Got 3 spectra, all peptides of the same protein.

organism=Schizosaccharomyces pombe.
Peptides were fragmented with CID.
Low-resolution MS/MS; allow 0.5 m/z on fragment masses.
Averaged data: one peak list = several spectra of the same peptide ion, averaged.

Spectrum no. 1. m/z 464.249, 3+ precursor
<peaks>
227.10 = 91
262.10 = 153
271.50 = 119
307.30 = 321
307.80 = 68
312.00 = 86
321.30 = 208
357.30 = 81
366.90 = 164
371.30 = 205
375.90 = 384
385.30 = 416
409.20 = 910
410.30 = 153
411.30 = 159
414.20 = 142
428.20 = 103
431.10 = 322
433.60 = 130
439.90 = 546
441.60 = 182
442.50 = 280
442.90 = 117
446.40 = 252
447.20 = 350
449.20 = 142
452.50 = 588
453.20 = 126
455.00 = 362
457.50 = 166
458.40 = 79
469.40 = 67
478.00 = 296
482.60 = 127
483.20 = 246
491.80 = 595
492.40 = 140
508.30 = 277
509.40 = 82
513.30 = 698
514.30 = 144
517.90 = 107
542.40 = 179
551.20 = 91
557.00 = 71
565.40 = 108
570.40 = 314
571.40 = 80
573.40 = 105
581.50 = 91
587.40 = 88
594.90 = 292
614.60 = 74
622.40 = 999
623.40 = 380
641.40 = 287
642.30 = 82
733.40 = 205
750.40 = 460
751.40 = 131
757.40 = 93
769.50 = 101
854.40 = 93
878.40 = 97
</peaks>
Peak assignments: 262.10 (y2), 409.20 (y3), 508.30 (y4), 622.40 (y5), 750.40 (y6), 375.90 (y6++), 411.30 (y7++), 878.40 (y8), 439.90 (y8++), 517.90 (y10++), 357.30 (b3), 414.20 (b4), 513.30 (b5), 570.40 (b6), 641.40 (b7), 321.30 (b7++), 769.50 (b8), 385.30 (b8++), 442.50 (b9++), 491.80 (b10++), 733.40 (y6-NH3), 227.10 (b2-NH3), 565.40 (b11++ or y11-H2O++), 410.30 (y3 isotope), 509.40 (y4 isotope), 514.30 (b5 isotope), 571.40 (b6 isotope), 623.40 (y5 isotope), 642.30 (b7 isotope), 751.40 (y6 isotope)
Top candidate: KDIGVGAQNVFDK
How sure: 0.99

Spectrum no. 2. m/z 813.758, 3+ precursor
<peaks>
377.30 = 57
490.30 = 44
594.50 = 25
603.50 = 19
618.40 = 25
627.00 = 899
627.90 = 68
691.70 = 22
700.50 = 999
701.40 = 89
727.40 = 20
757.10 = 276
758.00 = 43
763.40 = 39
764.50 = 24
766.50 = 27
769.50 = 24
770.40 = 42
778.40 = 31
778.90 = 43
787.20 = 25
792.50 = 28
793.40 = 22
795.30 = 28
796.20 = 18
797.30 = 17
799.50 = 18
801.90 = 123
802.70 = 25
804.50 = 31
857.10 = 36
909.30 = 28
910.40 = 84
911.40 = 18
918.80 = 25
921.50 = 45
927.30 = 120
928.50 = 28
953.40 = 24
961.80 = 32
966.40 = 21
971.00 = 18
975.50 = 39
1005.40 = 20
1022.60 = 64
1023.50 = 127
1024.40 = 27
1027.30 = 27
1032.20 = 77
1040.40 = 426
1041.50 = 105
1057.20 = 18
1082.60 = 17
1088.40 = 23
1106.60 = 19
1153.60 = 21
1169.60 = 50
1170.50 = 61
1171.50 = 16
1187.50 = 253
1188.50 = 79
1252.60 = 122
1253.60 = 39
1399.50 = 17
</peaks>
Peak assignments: 377.30 (y3), 490.30 (y4), 766.50 (y6), 1252.60 (y10), 627.00 (y10++), 700.50 (y11++), 757.10 (y12++), 857.10 (y14++), 921.50 (y15++), 927.30 (b9), 1040.40 (b10), 1187.50 (b11), 975.50 (b17++), 1032.20 (b18++), 909.30 (b9-H2O), 1169.60 (b11-H2O), 910.40 (b9-NH3 or b16-H2O++), 1041.50 (b10 isotope), 1188.50 (b11 isotope), 1253.60 (y10 isotope)
Top candidate: LNVGDVETVIFPQNM(ox)YLITTR
How sure: 0.99

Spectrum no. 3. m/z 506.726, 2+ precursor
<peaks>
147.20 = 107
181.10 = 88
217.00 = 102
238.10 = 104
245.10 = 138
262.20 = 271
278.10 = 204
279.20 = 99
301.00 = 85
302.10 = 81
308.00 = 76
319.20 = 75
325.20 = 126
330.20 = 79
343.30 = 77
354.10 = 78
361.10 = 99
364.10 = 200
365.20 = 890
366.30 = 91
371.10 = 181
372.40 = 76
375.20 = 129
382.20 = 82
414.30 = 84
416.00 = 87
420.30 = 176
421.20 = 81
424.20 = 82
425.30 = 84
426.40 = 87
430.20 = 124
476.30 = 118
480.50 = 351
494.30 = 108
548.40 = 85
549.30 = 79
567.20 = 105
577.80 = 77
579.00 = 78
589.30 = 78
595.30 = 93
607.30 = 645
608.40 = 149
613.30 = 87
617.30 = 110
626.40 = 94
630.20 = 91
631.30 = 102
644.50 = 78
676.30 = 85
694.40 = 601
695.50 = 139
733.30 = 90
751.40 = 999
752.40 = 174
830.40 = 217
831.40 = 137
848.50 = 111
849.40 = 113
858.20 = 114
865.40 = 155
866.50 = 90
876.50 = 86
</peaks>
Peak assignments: 147.20 (y1), 278.10 (y2), 365.20 (y3), 494.30 (y4), 607.30 (y5), 694.40 (y6), 751.40 (y7), 865.40 (y8), 262.20 (b2), 319.20 (b3), 589.30 (y5-H2O), 676.30 (y6-H2O), 245.10 (b2-NH3), 630.20 (b6-H2O), 631.30 (b6-NH3), 366.30 (y3 isotope), 608.40 (y5 isotope), 695.50 (y6 isotope), 752.40 (y7 isotope), 866.50 (y8 isotope)
Top candidate: M(ox)NGSLESMK
How sure: 0.99

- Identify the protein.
  Triosephosphate isomerase (tpi1, P07669).

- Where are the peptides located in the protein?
  MNGSLESMK (13-21), LNVGDVETVIFPQNMYLITTR (32-52), KDIGVGAQNVFDK (57-69).

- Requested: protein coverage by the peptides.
  Residue count: 43 covered of 249 total (17%).